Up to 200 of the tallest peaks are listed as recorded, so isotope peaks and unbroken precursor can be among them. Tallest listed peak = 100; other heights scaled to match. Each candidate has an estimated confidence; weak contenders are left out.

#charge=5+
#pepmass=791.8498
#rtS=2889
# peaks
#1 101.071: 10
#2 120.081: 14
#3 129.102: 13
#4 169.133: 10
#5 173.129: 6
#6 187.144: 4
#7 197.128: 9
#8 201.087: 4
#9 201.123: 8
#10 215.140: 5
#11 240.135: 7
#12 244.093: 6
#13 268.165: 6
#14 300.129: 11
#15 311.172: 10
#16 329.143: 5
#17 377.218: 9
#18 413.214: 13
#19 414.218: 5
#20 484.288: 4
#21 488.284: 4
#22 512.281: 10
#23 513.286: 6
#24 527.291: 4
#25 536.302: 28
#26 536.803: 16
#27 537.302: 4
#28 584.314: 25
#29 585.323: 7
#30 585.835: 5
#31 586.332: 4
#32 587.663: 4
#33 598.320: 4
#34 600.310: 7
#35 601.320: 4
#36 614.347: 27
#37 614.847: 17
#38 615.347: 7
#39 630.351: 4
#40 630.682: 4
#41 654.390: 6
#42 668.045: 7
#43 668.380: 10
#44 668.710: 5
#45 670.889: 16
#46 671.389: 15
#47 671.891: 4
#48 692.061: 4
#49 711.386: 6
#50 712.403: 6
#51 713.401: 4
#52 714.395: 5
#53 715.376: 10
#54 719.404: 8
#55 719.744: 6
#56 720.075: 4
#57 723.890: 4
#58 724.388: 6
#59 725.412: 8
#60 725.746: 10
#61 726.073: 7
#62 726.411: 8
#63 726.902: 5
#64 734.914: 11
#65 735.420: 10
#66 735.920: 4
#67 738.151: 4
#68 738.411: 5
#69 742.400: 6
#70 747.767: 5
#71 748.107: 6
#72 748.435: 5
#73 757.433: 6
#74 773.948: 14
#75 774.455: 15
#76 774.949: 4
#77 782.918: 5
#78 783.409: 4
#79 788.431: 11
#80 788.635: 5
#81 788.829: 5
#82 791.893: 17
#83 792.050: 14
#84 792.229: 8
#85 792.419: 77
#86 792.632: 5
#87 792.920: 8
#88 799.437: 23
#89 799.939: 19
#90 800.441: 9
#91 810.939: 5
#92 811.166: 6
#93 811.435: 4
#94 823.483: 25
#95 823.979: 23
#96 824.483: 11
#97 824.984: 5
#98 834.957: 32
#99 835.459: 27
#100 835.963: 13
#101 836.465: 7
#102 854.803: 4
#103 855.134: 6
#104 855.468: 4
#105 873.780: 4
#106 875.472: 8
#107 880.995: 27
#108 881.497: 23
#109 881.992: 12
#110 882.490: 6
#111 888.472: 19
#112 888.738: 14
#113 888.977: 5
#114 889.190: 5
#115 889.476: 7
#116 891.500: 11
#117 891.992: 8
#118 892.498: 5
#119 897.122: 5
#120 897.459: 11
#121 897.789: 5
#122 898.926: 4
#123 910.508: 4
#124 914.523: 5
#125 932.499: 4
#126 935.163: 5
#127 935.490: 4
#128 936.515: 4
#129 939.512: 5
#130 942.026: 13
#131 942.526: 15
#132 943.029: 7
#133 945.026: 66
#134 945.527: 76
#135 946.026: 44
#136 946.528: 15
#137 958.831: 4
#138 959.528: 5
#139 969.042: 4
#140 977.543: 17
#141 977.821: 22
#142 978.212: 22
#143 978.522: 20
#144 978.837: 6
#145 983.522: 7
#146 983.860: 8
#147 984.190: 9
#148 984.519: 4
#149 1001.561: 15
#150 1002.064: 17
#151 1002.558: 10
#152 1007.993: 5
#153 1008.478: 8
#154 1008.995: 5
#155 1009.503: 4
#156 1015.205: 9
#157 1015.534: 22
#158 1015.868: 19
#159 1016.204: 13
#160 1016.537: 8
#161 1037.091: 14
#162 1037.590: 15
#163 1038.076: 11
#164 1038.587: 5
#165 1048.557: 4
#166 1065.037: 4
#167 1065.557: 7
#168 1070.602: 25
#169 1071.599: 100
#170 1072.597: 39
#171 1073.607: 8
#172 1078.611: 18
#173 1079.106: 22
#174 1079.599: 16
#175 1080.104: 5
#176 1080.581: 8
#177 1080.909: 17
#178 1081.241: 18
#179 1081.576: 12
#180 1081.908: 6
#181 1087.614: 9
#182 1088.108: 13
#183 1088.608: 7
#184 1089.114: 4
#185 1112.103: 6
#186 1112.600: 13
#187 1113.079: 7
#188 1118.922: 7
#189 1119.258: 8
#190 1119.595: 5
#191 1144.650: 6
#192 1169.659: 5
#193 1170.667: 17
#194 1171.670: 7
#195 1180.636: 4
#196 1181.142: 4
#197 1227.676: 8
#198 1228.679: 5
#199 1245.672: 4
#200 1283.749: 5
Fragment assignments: 584.314 y6 | 712.403 y7 +K | 875.472 y8 +Y | 1071.599 y10 +PV | 536.302 y10++ | 1170.667 y11 +V | 585.835 y11++ | 1227.676 y12 +G | 614.347 y12++ | 670.889 y13++ +I | 734.914 y14++ +Q | 799.437 y15++ +E | 834.957 y16++ +A | 891.500 y17++ +L | 942.026 y18++ +T | 977.543 y19++ +A | 939.512 b8 | 654.390 b11++ +LVR | 773.948 b14++ +PAA | 823.483 b15++ +V | 880.995 b16++ +D | 587.663 b16+++ | 945.026 b17++ +Q | 630.351 b17+++ | 1001.561 b18++ +L | 668.045 b18+++ | 1037.091 b19++ +A | 1087.614 b20++ +T | 725.412 b20+++ | 527.291 y10-H2O++ | 969.042 y19-NH3++ | 936.515 b17-NH3++ | 1078.611 b20-H2O++ | 788.431 parent-NH3^5 | 169.133 VP-CO internal | 187.144 TL-CO internal | 197.128 VP internal | 201.087 AE internal | 215.140 TL internal | 240.135 PAA internal | 244.093 DQ internal | 329.143 AEQ internal | 484.288 DLVR internal | 488.284 PVYK internal | 668.380 PLLVAC(+71.04) internal | 101.071 imm. Q | 536.803 y10++ 13C | 537.302 y10++ 13C2 | 585.323 y6 13C | 586.332 y11++ 13C | 614.847 y12++ 13C | 615.347 y12++ 13C2 | 630.682 b17+++ 13C | 671.389 y13++ 13C | 671.891 y13++ 13C2 | 713.401 y7 13C | 725.746 b20+++ 13C | 735.420 y14++ 13C | 735.920 y14++ 13C2 | 774.455 b14++ 13C | 788.635 parent-NH3^5 13C | 788.829 parent-NH3^5 13C2 | 799.939 y15++ 13C | 800.441 y15++ 13C2 | 823.979 b15++ 13C | 824.483 b15++ 13C2 | 824.984 b15++ 13C3 | 835.459 y16++ 13C | 835.963 y16++ 13C2 | 836.465 y16++ 13C3 | 881.497 b16++ 13C | 881.992 b16++ 13C2 | 882.490 b16++ 13C3 | 942.526 y18++ 13C | 943.029 y18++ 13C2 | 945.527 b17++ 13C | 946.026 b17++ 13C2 | 946.528 b17++ 13C3 | 1002.064 b18++ 13C | 1002.558 b18++ 13C2 | 1037.590 b19++ 13C | 1072.597 y10 13C | 1073.607 y10 13C2 | 1079.106 b20-H2O++ 13C | 1079.599 b20-H2O++ 13C2 | 1080.104 b20-H2O++ 13C3 | 1088.108 b20++ 13C | 1088.608 b20++ 13C2 | 1089.114 b20++ 13C3 | 1171.670 y11 13C | 1228.679 y12 13C
Proposed sequence: RPLLVAC(+71.04)DLVRPAAVDQLATLAEQIGVPVYKPAPGSR
Conf.: medium
Close rivals: none in contention

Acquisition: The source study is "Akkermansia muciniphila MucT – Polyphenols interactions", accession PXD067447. The specimen is from Akkermansia muciniphila ATCC BAA-835. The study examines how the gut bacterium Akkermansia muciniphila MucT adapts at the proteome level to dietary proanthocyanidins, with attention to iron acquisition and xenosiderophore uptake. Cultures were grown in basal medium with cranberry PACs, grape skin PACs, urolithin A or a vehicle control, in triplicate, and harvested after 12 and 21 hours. Enzymatic digestion was performed using trypsin. The instrument in this experiment was Orbitrap Exploris 480; ions were fragmented by HCD.